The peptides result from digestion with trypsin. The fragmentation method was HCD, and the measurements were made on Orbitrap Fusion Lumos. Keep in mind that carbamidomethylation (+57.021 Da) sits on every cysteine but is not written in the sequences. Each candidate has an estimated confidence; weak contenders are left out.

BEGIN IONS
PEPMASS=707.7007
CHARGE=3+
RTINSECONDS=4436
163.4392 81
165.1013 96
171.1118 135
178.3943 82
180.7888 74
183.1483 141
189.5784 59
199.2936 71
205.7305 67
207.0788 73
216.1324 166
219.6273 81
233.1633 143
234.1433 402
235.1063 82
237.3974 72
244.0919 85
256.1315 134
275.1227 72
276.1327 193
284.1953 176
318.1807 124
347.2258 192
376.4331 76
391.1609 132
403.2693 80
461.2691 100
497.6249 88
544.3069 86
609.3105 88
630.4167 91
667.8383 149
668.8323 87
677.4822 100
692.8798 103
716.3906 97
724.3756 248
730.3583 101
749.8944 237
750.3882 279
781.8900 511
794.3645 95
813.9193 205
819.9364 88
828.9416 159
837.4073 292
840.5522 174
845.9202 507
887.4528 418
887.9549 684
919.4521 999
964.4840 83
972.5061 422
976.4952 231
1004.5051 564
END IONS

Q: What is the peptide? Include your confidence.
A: IGIFQDLVDRVAGEM(ox)NLSK
How sure: confident, 99%
Other possibilities: nothing close

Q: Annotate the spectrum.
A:
mz,ion
171.1118,b2
216.1324,y2-H2O
234.1433,y2
244.0919,internal QD
276.1327,internal FQ
284.1953,b3
318.1807,internal GIF
347.2258,y3
391.1609,internal FQD
461.2691,y4
544.3069,y5-CH4SO
667.8383,y12++
692.8798,b13++
724.3756,y13++
749.8944,y14-CH4SO++
781.8900,y14++
794.3645,y7
813.9193,y15-CH4SO++
837.4073,y15-NH3++
845.9202,y15++
887.4528,y16-CH4SO++
887.9549,y16-CH4SO++ 13C
919.4521,y16++
972.5061,y18-CH4SO++
1004.5051,y18++

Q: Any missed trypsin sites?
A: 1 in total, after R10.

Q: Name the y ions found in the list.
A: y2, y3, y4, y7, y12, y13, y14, y15, y16 and y18.

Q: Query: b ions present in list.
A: b2, b3 and b13.